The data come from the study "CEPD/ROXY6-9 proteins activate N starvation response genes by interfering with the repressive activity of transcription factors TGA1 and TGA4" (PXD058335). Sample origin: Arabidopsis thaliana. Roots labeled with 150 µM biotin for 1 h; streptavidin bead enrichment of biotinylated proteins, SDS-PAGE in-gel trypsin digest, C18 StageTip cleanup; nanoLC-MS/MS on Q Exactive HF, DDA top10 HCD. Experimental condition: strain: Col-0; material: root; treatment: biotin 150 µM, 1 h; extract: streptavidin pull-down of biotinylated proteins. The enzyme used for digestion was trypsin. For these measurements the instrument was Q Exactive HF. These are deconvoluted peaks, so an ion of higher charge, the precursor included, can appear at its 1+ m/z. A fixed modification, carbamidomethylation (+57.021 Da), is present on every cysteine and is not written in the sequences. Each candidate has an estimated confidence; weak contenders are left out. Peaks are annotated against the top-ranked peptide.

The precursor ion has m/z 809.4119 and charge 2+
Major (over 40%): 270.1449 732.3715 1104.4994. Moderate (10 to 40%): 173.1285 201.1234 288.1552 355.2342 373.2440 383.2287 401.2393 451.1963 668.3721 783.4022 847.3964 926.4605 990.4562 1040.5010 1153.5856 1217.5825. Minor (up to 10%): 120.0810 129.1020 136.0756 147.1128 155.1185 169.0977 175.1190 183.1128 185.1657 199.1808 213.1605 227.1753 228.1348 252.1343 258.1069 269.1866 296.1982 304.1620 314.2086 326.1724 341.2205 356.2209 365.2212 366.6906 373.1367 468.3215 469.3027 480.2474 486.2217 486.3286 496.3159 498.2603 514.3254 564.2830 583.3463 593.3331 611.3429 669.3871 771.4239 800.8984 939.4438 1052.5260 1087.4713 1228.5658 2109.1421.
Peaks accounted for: {"175.1190": "y1 +R", "304.1620": "y2 +E", "451.1963": "y3 +M(+15.99)", "564.2830": "y4 +I", "732.3715": "y6 +PA", "847.3964": "y7 +D", "990.4562": "y8 +E(+14.02)", "1104.4994": "y9 +N", "1217.5825": "y10 +L", "201.1234": "b2 +LS", "288.1552": "b3 +S", "401.2393": "b4 +L", "514.3254": "b5 +L", "771.4239": "b7 +NE(+14.02)", "668.3721": "y6-CH4SO", "783.4022": "y7-CH4SO", "926.4605": "y8-CH4SO", "1040.5010": "y9-CH4SO", "1087.4713": "y9-NH3", "1153.5856": "y10-CH4SO", "183.1128": "b2-H2O", "270.1449": "b3-H2O", "383.2287": "b4-H2O", "496.3159": "b5-H2O", "611.3429": "b6-NH3", "173.1285": "a2", "373.2440": "a4", "486.3286": "a5", "800.8984": "parent-NH3^2", "169.0977": "internal-PA", "199.1808": "internal-LL-CO", "227.1753": "internal-LL", "228.1348": "internal-LN", "258.1069": "internal-NE(+14.02)", "296.1982": "internal-SLL-H2O", "314.2086": "internal-SLL", "341.2205": "internal-LLN", "373.1367": "internal-NE(+14.02)D", "486.2217": "internal-LNE(+14.02)D"}
First choice: LSSLLNE(+14.02)DPAIM(+15.99)ER (probable, 90%)
Modifications: methylation on E7 and oxidation on M12
Calculated monoisotopic mass: 1616.8080 Da
Precursor mass error: +0.8 ppm
Explained intensity: 87%
Backbone bonds with an ion: 11 of 13
Residues the ladder does not order: L1-S2, P9-A10